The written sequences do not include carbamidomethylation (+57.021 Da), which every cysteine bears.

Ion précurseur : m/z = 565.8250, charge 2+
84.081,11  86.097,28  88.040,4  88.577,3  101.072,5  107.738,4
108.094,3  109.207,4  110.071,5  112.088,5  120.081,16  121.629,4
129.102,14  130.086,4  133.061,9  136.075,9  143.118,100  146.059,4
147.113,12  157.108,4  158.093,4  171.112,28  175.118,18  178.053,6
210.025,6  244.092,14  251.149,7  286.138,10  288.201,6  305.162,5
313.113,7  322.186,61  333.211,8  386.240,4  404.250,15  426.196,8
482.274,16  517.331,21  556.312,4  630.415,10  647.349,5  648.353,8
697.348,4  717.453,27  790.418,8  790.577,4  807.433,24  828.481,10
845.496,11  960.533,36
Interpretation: AVDQSILASVK
How sure: confident, 99%
Elemental formula: C49H87N13O17; Mass error: +1.0 ppm; Intensity explained: 58%; Bonds covered: 8 of 10; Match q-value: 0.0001; From protein: 60S ribosomal protein L6 (ASPBRDRAFT_64478, A0A1L9UQ94); Position in protein: 166-176; Organism: Aspergillus brasiliensis; Observed mass: 1129.635 Da; Residues the ladder does not order: A1-V2, S9-V10
Explained peaks:
mz,ion
84.08,imm K-NH3
86.10,imm L/I
88.04,imm D
101.07,imm Q
129.10,y1-H2O
130.09,y1-NH3
143.12,a2
147.11,y1
171.11,b2
244.09,internal DQ
286.14,b3
333.21,y3
386.24,y4-H2O
404.25,y4
517.33,y5
630.42,y6
717.45,y7
828.48,y8-NH3
845.50,y8
960.53,y9

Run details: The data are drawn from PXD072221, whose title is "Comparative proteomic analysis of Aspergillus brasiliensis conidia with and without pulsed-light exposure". Sample organism: Aspergillus brasiliensis CBS 101740. Proteins briefly migrated in SDS-PAGE, excised as a single band, cysteines alkylated, trypsin digested; label-free LC-MS/MS on a Q Exactive HF. Experimental condition: strain: CBS 101740; material: conidia; treatment: pulsed light; dose: 1.24 J/cm2. Digestion protease: trypsin. The instrument used was Q Exactive HF.